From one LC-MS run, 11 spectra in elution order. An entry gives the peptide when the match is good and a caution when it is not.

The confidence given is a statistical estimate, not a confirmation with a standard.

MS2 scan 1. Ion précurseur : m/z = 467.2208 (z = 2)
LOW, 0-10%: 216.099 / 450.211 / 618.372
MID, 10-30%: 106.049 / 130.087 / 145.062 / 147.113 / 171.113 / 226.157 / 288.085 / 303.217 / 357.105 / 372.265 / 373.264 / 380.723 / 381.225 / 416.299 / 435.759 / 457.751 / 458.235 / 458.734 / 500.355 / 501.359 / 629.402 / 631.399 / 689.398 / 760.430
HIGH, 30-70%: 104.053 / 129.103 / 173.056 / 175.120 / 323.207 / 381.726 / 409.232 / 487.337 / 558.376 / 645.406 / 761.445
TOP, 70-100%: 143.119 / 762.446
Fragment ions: -
Ranked matches: unidentified

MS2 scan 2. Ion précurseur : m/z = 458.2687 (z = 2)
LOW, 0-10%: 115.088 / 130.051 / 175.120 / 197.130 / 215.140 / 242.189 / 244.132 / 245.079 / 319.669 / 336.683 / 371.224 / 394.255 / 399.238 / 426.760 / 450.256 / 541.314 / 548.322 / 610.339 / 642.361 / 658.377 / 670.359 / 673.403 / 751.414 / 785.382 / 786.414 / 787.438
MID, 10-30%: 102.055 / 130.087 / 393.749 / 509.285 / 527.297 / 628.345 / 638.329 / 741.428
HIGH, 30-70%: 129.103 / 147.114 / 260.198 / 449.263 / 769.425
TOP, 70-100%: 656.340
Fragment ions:
| m/z | ion |
|---|---|
| 102.055 | a1 |
| 129.103 | y1-18 |
| 130.087 | y1-17 |
| 147.114 | y1 |
| 215.140 | a2 |
| 242.189 | y2-18 |
| 260.198 | y2 |
| 319.669 | b5-18^2 |
| 393.749 | y6^2 |
| 399.238 | b3 |
| 449.263 | precursor-18^2 |
| 509.285 | b4-18 |
| 527.297 | b4 |
| 628.345 | a5 |
| 638.329 | b5-18 |
| 656.340 | b5 |
| 673.403 | y5 |
| 741.428 | a6 |
| 751.414 | b6-18 |
| 769.425 | b6 |
Ranked matches:
#1 ELRQELK	90%
PTMs: none
Precursor error: +4.7 ppm
Bonds covered: 6 of 6

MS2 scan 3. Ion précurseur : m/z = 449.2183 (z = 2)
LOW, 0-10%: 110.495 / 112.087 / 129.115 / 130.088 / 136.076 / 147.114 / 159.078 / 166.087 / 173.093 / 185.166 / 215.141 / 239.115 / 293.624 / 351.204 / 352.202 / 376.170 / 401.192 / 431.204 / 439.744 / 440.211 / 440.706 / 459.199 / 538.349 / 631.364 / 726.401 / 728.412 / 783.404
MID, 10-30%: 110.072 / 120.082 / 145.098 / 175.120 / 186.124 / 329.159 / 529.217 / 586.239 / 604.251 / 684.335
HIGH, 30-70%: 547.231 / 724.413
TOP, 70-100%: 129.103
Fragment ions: -
Ranked matches: no confident match

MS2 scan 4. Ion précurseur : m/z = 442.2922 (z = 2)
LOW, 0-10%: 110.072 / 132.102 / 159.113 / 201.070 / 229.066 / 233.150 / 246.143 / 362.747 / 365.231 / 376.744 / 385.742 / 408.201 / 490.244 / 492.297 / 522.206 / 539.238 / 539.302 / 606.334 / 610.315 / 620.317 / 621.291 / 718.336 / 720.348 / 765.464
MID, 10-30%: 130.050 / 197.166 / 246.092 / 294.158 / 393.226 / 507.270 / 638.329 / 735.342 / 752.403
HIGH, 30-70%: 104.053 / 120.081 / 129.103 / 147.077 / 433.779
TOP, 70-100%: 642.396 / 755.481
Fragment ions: -
Ranked matches: no reliable match

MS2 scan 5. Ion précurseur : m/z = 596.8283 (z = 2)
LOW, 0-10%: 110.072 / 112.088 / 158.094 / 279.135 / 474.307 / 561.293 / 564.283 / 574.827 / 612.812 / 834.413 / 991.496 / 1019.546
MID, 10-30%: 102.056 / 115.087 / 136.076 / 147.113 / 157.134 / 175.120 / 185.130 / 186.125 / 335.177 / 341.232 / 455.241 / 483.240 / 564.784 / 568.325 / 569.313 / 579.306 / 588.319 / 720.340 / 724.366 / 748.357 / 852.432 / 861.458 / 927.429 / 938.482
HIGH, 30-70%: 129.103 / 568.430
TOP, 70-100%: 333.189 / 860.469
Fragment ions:
| m/z | ion |
|---|---|
| 112.088 | R-17 immonium |
| 136.076 | Y immonium |
| 157.134 | a2 |
| 158.094 | y1-17 |
| 175.120 | y1 |
| 185.130 | b2 |
| 333.189 | y3 |
| 341.232 | b3 |
| 588.319 | precursor-17^2 |
| 724.366 | y6 |
| 834.413 | y7-18 |
| 852.432 | y7 |
| 860.469 | b7 |
| 991.496 | y8-17 |
Ranked matches:
#1 ALRQYLDTGR	95%
PTMs: none
Precursor error: +5.0 ppm
Bonds covered: 5 of 9

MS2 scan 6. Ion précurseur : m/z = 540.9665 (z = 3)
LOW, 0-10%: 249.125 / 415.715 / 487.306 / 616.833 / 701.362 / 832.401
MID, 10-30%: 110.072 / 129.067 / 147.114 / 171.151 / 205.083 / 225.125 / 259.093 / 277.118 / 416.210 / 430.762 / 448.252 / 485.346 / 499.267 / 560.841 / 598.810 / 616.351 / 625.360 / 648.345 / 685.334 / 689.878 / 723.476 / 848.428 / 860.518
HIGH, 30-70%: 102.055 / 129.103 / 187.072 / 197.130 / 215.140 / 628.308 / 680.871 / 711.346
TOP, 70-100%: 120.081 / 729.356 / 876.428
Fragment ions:
| m/z | ion |
|---|---|
| 102.055 | a1 |
| 110.072 | H immonium |
| 120.081 | F immonium |
| 129.103 | y1-18 |
| 147.114 | y1 |
| 215.140 | a2 |
| 225.125 | b2-18 |
| 430.762 | y7^2 |
| 485.346 | y4 |
| 487.306 | y8^2 |
| 499.267 | internal FLHT |
| 560.841 | y9^2 |
| 616.351 | y10-18^2 |
| 625.360 | y10^2 |
| 680.871 | y11-18^2 |
| 689.878 | y11^2 |
| 860.518 | y7 |
Ranked matches:
#1 EIEEFLHTHPKIK	98%
PTMs: none
Precursor error: +6.5 ppm
Bonds covered: 7 of 12

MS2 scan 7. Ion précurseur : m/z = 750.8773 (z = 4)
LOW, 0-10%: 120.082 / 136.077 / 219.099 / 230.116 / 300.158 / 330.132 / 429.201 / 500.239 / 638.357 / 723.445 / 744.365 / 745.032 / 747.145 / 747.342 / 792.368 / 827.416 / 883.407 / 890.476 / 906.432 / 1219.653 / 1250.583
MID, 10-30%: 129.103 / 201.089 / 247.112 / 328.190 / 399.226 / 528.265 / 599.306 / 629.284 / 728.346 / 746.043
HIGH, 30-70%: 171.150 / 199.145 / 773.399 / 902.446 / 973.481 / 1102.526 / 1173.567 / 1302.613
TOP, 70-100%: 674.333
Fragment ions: -
Ranked matches: not identified

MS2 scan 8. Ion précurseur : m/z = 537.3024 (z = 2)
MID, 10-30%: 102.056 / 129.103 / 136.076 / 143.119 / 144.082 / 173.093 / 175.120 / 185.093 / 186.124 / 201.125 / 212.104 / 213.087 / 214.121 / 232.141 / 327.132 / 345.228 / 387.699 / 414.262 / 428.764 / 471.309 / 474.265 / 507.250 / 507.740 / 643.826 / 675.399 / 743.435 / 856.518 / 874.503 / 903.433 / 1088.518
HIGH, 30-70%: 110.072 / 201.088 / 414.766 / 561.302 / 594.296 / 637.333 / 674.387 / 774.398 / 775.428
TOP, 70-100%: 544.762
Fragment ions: -
Ranked matches: no peptide assigned

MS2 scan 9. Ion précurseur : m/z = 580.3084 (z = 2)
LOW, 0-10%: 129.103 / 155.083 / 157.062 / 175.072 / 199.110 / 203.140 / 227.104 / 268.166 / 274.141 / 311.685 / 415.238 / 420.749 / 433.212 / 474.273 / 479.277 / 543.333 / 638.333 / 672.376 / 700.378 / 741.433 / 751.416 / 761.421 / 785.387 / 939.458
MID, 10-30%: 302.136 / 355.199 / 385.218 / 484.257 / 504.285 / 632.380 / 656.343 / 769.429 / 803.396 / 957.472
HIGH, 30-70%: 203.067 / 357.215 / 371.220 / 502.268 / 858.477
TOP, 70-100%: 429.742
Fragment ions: -
Ranked matches: no peptide assigned

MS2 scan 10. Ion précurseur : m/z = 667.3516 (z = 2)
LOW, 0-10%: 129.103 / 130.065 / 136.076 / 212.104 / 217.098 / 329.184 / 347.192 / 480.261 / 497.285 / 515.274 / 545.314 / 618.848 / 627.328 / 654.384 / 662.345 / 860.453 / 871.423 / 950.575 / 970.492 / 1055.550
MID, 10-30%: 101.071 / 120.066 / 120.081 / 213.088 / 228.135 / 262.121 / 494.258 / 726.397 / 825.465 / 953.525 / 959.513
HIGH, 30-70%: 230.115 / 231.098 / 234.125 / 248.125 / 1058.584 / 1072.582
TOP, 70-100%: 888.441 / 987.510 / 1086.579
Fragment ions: -
Ranked matches: unknown

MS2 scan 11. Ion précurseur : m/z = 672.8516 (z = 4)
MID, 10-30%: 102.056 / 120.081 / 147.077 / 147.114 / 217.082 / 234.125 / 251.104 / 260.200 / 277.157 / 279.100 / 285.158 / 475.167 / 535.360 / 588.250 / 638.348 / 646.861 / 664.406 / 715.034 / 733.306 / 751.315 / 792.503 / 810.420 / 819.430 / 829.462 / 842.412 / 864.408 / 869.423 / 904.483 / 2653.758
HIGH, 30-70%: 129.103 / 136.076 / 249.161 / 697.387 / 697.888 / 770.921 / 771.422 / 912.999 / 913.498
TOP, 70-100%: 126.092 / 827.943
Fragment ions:
| m/z | ion |
|---|---|
| 102.056 | E immonium |
| 120.081 | F immonium |
| 126.092 | K(ac)-17 immonium |
| 129.103 | y1-18 |
| 136.076 | Y immonium |
| 147.114 | y1 |
| 217.082 | internal TD |
| 249.161 | a2 |
| 260.200 | y2 |
| 277.157 | b2 |
| 285.158 | internal K[+42.0106]N |
| 475.167 | internal TDEE |
| 535.360 | y4 |
| 638.348 | y10-17^2 |
| 646.861 | y10^2 |
| 664.406 | y5 |
| 697.387 | y11^2 |
| 697.888 | y11^2 isotope |
| 733.306 | b6-18 |
| 751.315 | b6 |
| 770.921 | y12^2 |
| 771.422 | y12^2 isotope |
| 792.503 | y6 |
| 819.430 | y13-17^2 |
| 827.943 | y13^2 |
| 864.408 | b7 |
| 904.483 | y14-17^2 |
| 912.999 | y14^2 |
| 913.498 | y14^2 isotope |
Ranked matches:
#1 IYTDEELK[+42.0106]NFTEEELKEFKIK	99%
PTMs: acetylation on K8
Precursor error: +7.1 ppm
Bonds covered: 12 of 20

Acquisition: Derived from Desulfofundulus sp. TPOSR. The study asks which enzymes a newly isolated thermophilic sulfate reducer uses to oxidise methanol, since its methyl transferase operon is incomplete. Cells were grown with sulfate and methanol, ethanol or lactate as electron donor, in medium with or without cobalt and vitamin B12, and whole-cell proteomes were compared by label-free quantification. Recorded for this sample: strain: TPOSR (DSM 110707); genome: GCF_011393055.1; material: cells; treatment: methanol (20 mM) as electron donor; time: mid-exponential phase. Enzyme: trypsin. The instrument in this experiment was Orbitrap Exploris 480; ions were fragmented by HCD.